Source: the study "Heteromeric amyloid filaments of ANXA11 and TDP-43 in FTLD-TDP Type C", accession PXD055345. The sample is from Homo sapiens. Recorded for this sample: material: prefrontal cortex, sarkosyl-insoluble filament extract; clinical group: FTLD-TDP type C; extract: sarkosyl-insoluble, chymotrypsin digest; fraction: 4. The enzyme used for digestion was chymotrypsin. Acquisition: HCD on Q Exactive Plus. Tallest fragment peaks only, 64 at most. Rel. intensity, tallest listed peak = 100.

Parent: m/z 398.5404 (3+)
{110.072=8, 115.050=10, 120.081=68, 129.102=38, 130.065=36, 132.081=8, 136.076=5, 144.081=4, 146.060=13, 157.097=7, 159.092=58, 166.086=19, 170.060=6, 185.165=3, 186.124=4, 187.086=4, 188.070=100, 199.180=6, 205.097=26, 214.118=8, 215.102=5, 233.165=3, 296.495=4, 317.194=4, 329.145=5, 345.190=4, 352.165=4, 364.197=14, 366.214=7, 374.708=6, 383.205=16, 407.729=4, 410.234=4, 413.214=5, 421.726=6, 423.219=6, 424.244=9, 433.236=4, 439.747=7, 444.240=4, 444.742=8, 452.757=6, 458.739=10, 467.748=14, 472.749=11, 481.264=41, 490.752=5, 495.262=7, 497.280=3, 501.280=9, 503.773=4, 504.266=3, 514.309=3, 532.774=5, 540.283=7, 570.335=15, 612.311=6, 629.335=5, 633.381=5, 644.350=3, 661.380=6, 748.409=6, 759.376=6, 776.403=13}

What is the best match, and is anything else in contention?
GGVDKRTQFW (prob. 99%)

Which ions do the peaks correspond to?
205.097,y1
352.165,y2
433.236,y6++
490.752,y7++
540.283,y8++
115.050,b2
214.118,b3
329.145,b4
421.726,b8++
495.262,b9++
187.086,y1-H2O
413.214,b8-NH3++
186.124,a3
501.280,int(DKRT)
514.309,int(KRTQ)
120.081,immonium F
159.092,immonium W

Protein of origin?
ADP/ATP translocase 2 (SLC25A5, P05141), residues 101 to 110.

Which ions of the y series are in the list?
y1, y2, y6, y7 and y8.

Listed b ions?
b2, b3, b4, b8 and b9.

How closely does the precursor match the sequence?
Referenced to the computed m/z of 398.5402, the error is +0.4 ppm.